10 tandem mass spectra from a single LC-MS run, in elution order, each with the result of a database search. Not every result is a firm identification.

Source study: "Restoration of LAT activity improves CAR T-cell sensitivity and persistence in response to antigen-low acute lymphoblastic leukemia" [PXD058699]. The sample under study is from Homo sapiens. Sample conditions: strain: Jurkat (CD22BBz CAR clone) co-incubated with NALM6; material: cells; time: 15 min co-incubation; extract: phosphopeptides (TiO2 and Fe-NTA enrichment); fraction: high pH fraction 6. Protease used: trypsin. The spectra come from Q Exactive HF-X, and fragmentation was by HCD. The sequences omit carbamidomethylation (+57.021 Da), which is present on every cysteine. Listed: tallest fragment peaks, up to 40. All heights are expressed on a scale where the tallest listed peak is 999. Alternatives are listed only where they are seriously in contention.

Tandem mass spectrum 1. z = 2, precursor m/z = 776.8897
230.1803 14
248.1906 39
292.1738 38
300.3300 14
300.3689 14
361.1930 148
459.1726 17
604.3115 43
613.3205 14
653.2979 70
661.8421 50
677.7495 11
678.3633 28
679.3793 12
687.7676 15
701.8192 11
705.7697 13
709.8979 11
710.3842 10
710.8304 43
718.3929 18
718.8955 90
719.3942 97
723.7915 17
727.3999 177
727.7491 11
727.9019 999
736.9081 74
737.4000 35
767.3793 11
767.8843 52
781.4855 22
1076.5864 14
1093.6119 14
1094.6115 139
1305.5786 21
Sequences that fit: {"R(+6.02)ES(+79.97)PSEER(+6.02)LEPK(+4.03)": "moderate"}
Fragment ions: 230.18 -> y2-H2O; 248.19 -> y2; 292.17 -> b2; 361.19 -> b3-H3PO4; 459.17 -> b3; 604.31 -> b10-H3PO4(2+); 653.30 -> b10(2+); 701.82 -> b11(2+); 727.90 -> prec-H3PO4(2+); 767.88 -> prec-H2O(2+); 781.49 -> y6; 1076.59 -> y9-H2O; 1094.61 -> y9; 1305.58 -> b10

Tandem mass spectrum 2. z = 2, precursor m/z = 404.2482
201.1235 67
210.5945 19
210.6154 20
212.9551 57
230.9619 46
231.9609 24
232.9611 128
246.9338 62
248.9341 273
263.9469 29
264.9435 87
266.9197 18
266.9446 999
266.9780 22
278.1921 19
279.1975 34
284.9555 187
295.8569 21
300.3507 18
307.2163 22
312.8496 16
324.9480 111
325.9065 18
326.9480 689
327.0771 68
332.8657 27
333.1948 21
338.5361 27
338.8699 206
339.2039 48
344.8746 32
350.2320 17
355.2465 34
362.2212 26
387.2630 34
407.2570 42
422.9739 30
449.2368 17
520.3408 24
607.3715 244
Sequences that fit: {"TVSLGAGAK(+4.03)": "high"}
Modified residues: a SILAC label on K9
Mass error: +2.3 ppm
Explained intensity: 11%
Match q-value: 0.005
Protein: Nucleophosmin (NPM1, P06748)
Fragment ions: 201.12 -> b2; 279.20 -> y3; 350.23 -> y4; 407.26 -> y5; 520.34 -> y6; 607.37 -> y7

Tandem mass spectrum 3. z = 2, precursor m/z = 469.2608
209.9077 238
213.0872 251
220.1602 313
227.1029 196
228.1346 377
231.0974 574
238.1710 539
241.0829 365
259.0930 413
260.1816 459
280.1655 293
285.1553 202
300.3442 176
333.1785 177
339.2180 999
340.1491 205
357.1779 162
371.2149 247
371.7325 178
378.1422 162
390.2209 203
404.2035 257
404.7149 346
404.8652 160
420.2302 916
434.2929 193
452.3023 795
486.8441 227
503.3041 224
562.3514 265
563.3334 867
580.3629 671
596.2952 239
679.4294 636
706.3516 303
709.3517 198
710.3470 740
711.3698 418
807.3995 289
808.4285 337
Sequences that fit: {"EEVQLTSK(+4.03)": "very high"}
Modified residues: a SILAC label on K8
Mass error: +0.5 ppm
Explained intensity: 50%
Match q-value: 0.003
Protein: Stalled ribosome sensor GCN1 (GCN1, Q92616)
Fragment ions: 220.16 -> y2-H2O; 228.13 -> internal VQ; 231.10 -> a2; 238.17 -> y2; 241.08 -> b2-H2O; 259.09 -> b2; 339.22 -> y3; 340.15 -> b3-H2O; 357.18 -> internal EVQ; 434.29 -> y4-H2O; 452.30 -> y4; 562.35 -> y5-H2O; 563.33 -> y5-NH3; 580.36 -> y5; 679.43 -> y6

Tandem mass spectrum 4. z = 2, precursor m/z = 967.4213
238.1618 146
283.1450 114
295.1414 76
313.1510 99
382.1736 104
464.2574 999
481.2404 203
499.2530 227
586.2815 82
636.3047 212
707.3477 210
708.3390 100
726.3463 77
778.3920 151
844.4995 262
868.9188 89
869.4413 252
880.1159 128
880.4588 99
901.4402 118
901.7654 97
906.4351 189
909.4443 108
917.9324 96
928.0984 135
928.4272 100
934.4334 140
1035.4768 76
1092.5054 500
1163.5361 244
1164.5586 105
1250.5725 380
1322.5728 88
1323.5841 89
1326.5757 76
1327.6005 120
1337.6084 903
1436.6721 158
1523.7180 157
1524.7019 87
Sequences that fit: {"AS(+79.97)ATSVSSAGEQAAGDPEGR(+6.02)": "moderate", "ASAT(+79.97)SVSSAGEQAAGDPEGR(+6.02)": "very low", "ASATS(+79.97)VSSAGEQAAGDPEGR(+6.02)": "very low"}
Protein: Pantothenate kinase 2, mitochondrial (PANK2, Q9BZ23)
Fragment ions for the first candidate: 238.16 -> y2; 313.15 -> b4-H3PO4; 464.26 -> y4; 499.25 -> b6-H3PO4; 586.28 -> b7-H3PO4; 636.30 -> y6; 707.35 -> y7; 778.39 -> y8; 906.44 -> y9; 1035.48 -> y10; 1092.51 -> y11; 1163.54 -> y12; 1250.57 -> y13; 1337.61 -> y14; 1436.67 -> y15; 1523.72 -> y16

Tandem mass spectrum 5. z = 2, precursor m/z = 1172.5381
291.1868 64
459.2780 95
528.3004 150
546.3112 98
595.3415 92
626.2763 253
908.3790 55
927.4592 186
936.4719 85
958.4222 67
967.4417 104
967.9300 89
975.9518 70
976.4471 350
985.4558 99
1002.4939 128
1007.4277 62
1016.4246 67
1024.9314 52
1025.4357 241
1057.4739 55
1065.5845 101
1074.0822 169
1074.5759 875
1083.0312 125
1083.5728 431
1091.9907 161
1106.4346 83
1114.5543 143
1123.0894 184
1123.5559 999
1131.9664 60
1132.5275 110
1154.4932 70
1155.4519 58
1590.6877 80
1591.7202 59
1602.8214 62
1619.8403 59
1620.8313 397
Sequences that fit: {"R(+6.02)QS(+79.97)VS(+79.97)PPYK(+4.03)EPSAYQSSTR(+6.02)": "low"}
Fragment ions: 291.19 -> b2; 459.28 -> b4-H3PO4; 626.28 -> b5-H3PO4; 985.46 -> y9-NH3; 1002.49 -> y9; 1123.56 -> prec-H3PO4(2+); 1602.82 -> y14-H2O; 1620.83 -> y14

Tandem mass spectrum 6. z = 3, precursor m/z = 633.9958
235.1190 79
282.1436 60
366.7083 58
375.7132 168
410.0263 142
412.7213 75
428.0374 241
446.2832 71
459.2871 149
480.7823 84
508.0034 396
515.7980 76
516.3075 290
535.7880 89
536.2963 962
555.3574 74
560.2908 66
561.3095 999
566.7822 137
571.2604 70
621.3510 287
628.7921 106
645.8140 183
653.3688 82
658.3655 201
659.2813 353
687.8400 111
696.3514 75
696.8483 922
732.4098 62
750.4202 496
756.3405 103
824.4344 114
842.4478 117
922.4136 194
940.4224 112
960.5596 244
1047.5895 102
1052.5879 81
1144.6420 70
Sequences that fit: {"R(+6.02)TLS(+79.97)DPPSPLPHGPPNK(+4.03)": "moderate", "R(+6.02)T(+79.97)LSDPPSPLPHGPPNK(+4.03)": "very low"}
Protein: Arf-GAP with SH3 domain, ANK repeat and PH domain-containing protein 1 (ASAP1, Q9ULH1)
Fragment ions for the first candidate: 235.12 -> internal PH; 282.14 -> internal PPS; 375.71 -> y7(2+); 446.28 -> b4-H3PO4; 459.29 -> y4; 480.78 -> y9(2+); 516.31 -> y5; 561.31 -> b5-H3PO4; 566.78 -> b10-H2O(2+); 621.35 -> y12(2+); 653.37 -> y6; 658.37 -> b6-H3PO4; 659.28 -> b5; 750.42 -> y7; 756.34 -> b6; 842.45 -> b8-H3PO4; 922.41 -> b8-H2O; 940.42 -> b8; 960.56 -> y9; 1047.59 -> y10; 1052.59 -> b10-H3PO4; 1144.64 -> y11

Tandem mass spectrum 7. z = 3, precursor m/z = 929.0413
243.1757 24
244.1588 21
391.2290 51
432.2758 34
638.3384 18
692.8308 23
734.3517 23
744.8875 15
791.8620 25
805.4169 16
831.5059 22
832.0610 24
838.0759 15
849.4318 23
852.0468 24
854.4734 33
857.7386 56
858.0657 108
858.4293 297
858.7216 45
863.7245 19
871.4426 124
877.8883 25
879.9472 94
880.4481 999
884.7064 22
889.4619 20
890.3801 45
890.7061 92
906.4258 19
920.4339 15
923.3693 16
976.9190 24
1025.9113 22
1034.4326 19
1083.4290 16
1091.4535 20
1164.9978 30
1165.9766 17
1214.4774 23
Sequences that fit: {"QK(+4.03)FNDS(+79.97)EGDDT(+79.97)EETEDYR(+6.02)QFR(+6.02)": "moderate", "QK(+4.03)FNDS(+79.97)EGDDTEET(+79.97)EDYR(+6.02)QFR(+6.02)": "very low"}
Protein: Bcl-2-associated transcription factor 1 (BCLAF1, Q9NYF8)
Fragment ions for the first candidate: 243.18 -> b2-H2O; 244.16 -> b2-NH3; 391.23 -> y5(2+); 692.83 -> y10(2+); 734.35 -> y11-H3PO4(2+); 791.86 -> y12-H3PO4(2+); 877.89 -> y14-H3PO4(2+); 923.37 -> prec-NH3(3+); 1025.91 -> y16-H3PO4(2+); 1083.43 -> y17-H3PO4(2+)

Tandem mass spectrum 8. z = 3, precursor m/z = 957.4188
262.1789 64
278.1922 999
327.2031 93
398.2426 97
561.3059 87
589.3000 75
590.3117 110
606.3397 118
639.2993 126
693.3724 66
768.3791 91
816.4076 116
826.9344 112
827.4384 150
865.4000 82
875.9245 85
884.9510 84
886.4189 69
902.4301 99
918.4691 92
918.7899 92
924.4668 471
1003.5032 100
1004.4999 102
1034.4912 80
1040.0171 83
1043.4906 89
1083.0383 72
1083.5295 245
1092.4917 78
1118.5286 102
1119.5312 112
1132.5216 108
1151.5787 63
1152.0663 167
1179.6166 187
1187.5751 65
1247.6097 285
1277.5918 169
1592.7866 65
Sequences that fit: {"LPNTYPNSSS(+79.97)PGPGGLGGSVHYAT(+79.97)M(+15.99)AR(+6.02)": "very low", "LPNTYPNSSS(+79.97)PGPGGLGGS(+79.97)VHYATM(+15.99)AR(+6.02)": "very low"}
Fragment ions for the first candidate: 561.31 -> a5; 589.30 -> b5; 816.41 -> y17-H3PO4(2+); 865.40 -> y17(2+); 1043.49 -> b10-H3PO4; 1092.49 -> y22-H3PO4(2+)

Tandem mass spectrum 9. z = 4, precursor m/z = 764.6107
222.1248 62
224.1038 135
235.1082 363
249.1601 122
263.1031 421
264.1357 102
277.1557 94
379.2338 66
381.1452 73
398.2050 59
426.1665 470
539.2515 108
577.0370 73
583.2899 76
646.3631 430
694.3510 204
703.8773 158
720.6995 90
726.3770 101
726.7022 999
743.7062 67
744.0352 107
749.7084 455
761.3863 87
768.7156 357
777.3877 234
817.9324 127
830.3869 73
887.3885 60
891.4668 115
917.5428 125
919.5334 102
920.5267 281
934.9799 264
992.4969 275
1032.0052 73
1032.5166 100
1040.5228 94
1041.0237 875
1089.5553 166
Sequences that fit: {"DFYLATS(+79.97)PPDSFLDDHHLTR(+6.02)PHPER(+6.02)": "high", "DFYLAT(+79.97)SPPDSFLDDHHLTR(+6.02)PHPER(+6.02)": "very low"}
Modified residues: phosphorylation on S7, a heavy SILAC label on R20 and a heavy SILAC label on R25
Mass error: +2.4 ppm
Explained intensity: 66%
Protein: 5'-AMP-activated protein kinase catalytic subunit alpha-1 (PRKAA1, Q13131)
Fragment ions for the first candidate: 235.11 -> a2; 249.16 -> internal YL-CO; 263.10 -> b2; 264.14 -> y4-NH3(2+); 277.16 -> internal YL; 426.17 -> b3; 539.25 -> b4; 646.36 -> y10(2+); 694.35 -> y17(3+); 703.88 -> y11(2+); 726.70 -> y18(3+); 761.39 -> y12(2+); 817.93 -> y13(2+); 891.47 -> y14(2+); 934.98 -> y15(2+); 992.50 -> y16(2+); 1032.52 -> y17-NH3(2+); 1041.02 -> y17(2+); 1089.56 -> y18(2+)

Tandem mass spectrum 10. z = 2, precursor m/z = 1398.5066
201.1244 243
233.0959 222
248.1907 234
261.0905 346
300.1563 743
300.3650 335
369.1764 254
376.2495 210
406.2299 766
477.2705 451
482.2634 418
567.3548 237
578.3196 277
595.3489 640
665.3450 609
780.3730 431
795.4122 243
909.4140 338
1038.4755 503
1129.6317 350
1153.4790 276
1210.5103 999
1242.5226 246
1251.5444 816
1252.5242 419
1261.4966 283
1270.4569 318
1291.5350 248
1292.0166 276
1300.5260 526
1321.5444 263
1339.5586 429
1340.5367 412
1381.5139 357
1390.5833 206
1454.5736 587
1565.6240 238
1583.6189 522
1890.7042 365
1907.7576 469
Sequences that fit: {"ALDIS(+79.97)LS(+79.97)S(+79.97)GEEDEGDEEDSTAGTTK": "very high"}
Modified residues: phosphorylation on S5, phosphorylation on S7 and phosphorylation on S8
Mass error: +4.1 ppm
Explained intensity: 53%
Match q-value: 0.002
Protein: pre-rRNA 2'-O-ribose RNA methyltransferase FTSJ3 (FTSJ3, Q8IY81)
Fragment ions: 300.16 -> b3; 406.23 -> y4; 477.27 -> y5; 482.26 -> b5-H3PO4; 578.32 -> y6; 595.35 -> b6-H3PO4; 665.35 -> y7; 780.37 -> y8; 909.41 -> y9; 1038.48 -> y10; 1153.48 -> y11; 1210.51 -> y12; 1321.54 -> y13-H2O; 1339.56 -> y13; 1454.57 -> y14; 1565.62 -> y15-H2O; 1583.62 -> y15